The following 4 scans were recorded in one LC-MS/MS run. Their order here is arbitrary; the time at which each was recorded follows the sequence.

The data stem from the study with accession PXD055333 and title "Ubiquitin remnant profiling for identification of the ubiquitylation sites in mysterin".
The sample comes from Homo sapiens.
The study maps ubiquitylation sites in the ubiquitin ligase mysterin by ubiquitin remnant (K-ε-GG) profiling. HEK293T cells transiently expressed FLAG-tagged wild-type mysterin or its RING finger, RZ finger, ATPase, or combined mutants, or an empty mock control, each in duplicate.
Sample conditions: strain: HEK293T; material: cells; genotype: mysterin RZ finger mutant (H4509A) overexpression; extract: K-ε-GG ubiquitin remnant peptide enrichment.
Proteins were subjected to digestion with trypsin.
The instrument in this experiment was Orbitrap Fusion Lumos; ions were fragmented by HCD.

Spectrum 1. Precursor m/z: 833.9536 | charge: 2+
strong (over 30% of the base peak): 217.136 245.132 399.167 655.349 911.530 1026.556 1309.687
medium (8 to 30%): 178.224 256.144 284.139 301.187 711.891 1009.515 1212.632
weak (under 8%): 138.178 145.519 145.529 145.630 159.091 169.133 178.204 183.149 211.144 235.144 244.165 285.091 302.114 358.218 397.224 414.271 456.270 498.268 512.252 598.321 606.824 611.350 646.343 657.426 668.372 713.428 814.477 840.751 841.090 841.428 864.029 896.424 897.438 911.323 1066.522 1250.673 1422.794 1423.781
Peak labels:
mz,ion
159.091,immonium W
183.149,LP-CO internal
211.144,LP internal
217.136,a2
244.165,y2
245.132,b2
256.144,PW-CO internal
284.139,PW internal
301.187,y3
302.114,WD internal
358.218,b3
397.224,LPW internal
399.167,PWD internal
414.271,y4
456.270,y8²⁺
498.268,PTGK[GG] internal
512.252,LPWD internal
606.824,y10²⁺
611.350,PTGK[GG]I internal
646.343,y11-H2O²⁺
655.349,y11²⁺
668.372,PTGK[GG]IG internal
711.891,y12²⁺
713.428,y6
814.477,y7
911.530,y8
1026.556,y9
1212.632,y10
1309.687,y11
Sequence: IMLPWDPTGK[GG]IGPK (prob. 0.99)
Eluted at 78.2 min

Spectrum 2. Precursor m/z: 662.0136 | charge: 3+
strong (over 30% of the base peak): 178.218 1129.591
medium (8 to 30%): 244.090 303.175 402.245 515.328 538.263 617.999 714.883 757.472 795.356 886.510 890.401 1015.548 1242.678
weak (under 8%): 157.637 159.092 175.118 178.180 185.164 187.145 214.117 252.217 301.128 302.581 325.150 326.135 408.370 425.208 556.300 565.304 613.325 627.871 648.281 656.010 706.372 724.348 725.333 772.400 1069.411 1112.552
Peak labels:
mz,ion
159.092,immonium W
175.118,y1
214.117,VN internal
244.090,b2
301.128,NW internal
303.175,y2
325.150,b3-H2O
326.135,b3-NH3
402.245,y3
425.208,b4-NH3
515.328,y4
538.263,b5-H2O
556.300,y8-H2O²⁺
565.304,y8²⁺
613.325,y9-NH3²⁺
656.010,precursor-H2O³⁺
706.372,y10-NH3²⁺
714.883,y10²⁺
724.348,b6-H2O
725.333,b6-NH3
757.472,y5
886.510,y6
1015.548,y7
1112.552,y8-NH3
1129.591,y8
1242.678,y9
Sequence: QDVVNWLNEEK[GG]IVQR (prob. 0.99)
Eluted at 74.1 min

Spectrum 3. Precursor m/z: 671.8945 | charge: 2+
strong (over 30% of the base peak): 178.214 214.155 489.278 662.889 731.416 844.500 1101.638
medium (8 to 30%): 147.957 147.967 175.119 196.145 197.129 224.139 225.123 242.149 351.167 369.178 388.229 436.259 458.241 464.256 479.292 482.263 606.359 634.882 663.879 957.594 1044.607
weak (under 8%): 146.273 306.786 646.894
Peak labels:
mz,ion
175.119,y1
214.155,a2
224.139,b2-H2O
225.123,b2-NH3
242.149,b2
369.178,b4-NH3
388.229,y3
479.292,y7²⁺
482.263,b5-NH3
489.278,y4
662.889,precursor-H2O²⁺
731.416,y5
844.500,y6
957.594,y7
1044.607,y8
1101.638,y9
Sequence: QLGSILK[GG]TNVR (prob. 0.99)
Eluted at 52.6 min

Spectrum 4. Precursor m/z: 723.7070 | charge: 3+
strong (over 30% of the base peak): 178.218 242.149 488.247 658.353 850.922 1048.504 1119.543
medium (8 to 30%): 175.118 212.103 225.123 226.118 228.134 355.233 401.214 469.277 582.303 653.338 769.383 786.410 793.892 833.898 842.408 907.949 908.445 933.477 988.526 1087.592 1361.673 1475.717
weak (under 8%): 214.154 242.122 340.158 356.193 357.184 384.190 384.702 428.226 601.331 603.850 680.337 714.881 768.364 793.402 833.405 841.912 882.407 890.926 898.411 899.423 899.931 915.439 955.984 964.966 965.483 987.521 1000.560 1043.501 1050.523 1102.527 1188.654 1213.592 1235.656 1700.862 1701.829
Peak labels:
mz,ion
175.118,y1
212.103,NP internal
214.154,a2
225.123,b2-NH3
226.118,PQ internal
228.134,IN internal
242.149,b2
355.233,b3
356.193,QIN internal
384.190,y3-NH3
384.702,y7-H2O²⁺
401.214,y3
428.226,NK[GG]A internal
469.277,b4
488.247,y4
582.303,PQNK[GG] internal
601.331,y5
653.338,PQNK[GG]A internal
658.353,y6
768.364,PQNK[GG]AD internal
769.383,y7-NH3
786.410,y7
841.912,y14-H2O²⁺
842.408,y14-NH3²⁺
850.922,y14²⁺
899.423,y15-NH3²⁺
899.931,y15-NH3²⁺+i
907.949,y15²⁺
908.445,y15²⁺+i
933.477,y8
1048.504,y9
1102.527,y10-NH3
1119.543,y10
1361.673,y11
1475.717,y12
Sequence: IQINPQNK[GG]ADFQGISPER (prob. 0.99)
Eluted at 62.4 min